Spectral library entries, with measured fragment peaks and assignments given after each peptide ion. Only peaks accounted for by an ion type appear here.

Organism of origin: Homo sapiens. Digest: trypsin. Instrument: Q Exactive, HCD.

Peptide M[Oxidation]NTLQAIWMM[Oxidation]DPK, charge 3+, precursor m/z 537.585
129.103 15 y1-H2O
130.086 3 y1-NH3
147.113 8 y1
159.092 39 immonium W
198.087 5 b2-CH4SO
226.156 8 y2-H2O
244.166 100 y2
262.086 26 b2
345.124 18 b3-H2O
363.133 24 b3
394.110 5 MM[Oxidation]D internal
458.207 16 b4-H2O
476.218 14 b4
506.234 7 y4
573.270 7 y5-CH4SO
637.268 17 y5
759.349 14 y6-CH4SO
823.346 16 y6
Match confidence: 90%
Next best: M[Oxidation]NTLQAIWM[Oxidation]MDPK (confidence 10%)